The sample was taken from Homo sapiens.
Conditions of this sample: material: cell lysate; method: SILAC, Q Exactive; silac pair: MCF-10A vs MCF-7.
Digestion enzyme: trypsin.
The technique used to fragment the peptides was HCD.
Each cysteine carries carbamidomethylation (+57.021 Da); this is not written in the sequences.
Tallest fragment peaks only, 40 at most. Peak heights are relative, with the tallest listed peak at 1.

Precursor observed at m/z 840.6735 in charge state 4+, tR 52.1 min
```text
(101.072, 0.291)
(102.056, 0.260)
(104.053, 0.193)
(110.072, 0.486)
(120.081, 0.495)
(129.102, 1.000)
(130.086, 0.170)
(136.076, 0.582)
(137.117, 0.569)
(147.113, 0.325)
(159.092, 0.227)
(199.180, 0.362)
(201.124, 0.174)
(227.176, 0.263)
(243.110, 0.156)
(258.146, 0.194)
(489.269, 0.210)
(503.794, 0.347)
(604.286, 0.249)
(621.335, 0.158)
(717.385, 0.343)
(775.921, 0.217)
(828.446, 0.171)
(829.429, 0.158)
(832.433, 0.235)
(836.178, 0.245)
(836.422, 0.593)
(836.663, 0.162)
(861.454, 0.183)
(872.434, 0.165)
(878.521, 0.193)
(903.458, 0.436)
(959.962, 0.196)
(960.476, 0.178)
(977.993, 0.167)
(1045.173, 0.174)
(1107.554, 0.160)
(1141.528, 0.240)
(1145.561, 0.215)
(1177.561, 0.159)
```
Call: ILLRNPGNQAAYEHFETMKNQWIDNVEK at M+1 (90%)
Theoretical neutral mass: 3357.6564 Da
Intensity explained: 66%
Bond coverage: 11 of 27
Protein match: Vinculin (VCL, P18206)
Position in protein: 681-708
Precursor neutral mass: 3358.665 Da (M+1 peak)
Fragment annotation: immonium Q 101.072, immonium E 102.056, immonium M 104.053, immonium H 110.072, immonium F 120.081, y1-H2O 129.102, y1-NH3 130.086, immonium Y 136.076, y1 147.113, immonium W 159.092, a2 199.180, b2 227.176, int NQ 243.110, y2-H2O 258.146, y4 489.269, b9 2+ 503.794, y6 717.385, b8 878.521, y7 903.458, y15 2+ 959.962, b17 2+ 977.993, b19 2+ 1107.554, y18 2+ 1141.528, y9 1145.561